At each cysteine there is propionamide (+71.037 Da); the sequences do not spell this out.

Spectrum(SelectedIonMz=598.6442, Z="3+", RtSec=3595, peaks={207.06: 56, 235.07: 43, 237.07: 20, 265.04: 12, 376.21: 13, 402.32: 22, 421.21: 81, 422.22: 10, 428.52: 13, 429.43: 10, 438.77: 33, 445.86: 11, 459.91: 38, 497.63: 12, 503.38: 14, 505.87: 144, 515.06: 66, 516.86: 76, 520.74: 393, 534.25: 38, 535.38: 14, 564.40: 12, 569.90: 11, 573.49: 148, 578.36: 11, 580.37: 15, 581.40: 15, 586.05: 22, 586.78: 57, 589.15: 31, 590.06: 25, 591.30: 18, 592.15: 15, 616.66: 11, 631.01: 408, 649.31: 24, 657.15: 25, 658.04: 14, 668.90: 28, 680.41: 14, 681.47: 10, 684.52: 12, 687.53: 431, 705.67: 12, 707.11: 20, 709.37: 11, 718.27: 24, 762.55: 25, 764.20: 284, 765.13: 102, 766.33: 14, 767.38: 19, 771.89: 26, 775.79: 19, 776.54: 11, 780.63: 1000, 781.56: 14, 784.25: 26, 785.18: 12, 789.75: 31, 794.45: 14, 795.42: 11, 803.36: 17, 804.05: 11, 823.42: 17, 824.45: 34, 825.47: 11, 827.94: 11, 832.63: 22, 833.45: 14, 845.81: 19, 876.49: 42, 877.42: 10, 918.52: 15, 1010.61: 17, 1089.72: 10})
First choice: SFWIDIRPVSTTESR
ID confidence: 99%
Calculated mass: 1792.9108 Da | Observed mass: 1792.911 Da | Order taken from the database: S1-F2, P8-R15
Annotated peaks:
| m/z | ion |
|---|---|
| 876.49 | y8 |
| 438.77 | y8++ |
| 516.86 | y9++ |
| 573.49 | y10++ |
| 631.01 | y11++ |
| 687.53 | y12++ |
| 780.63 | y13++ |
| 520.74 | y13+++ |
| 235.07 | b2 |
| 421.21 | b3 |
| 534.25 | b4 |
| 649.31 | b5 |
| 459.91 | b7++ |
| 207.06 | a2 |
| 422.22 | b3 M+1 |
| 535.38 | b4 M+1 |
| 877.42 | y8 M+1 |

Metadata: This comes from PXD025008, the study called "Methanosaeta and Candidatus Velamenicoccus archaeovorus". Recorded for this sample: run type: fraction series; organism: Methanosaeta and Candidatus Velamenicoccus archaeovorus (enrichment culture); material: cells; medium: methanogenic medium with limonene as carbon source; extract: 10 000 S pellet (10kS cells); fraction: gel slice 10. The peptides result from digestion with trypsin. Instrument used: LTQ Orbitrap Velos. Fragmentation used: CID. The fragment scans are low resolution (about ±0.5 m/z).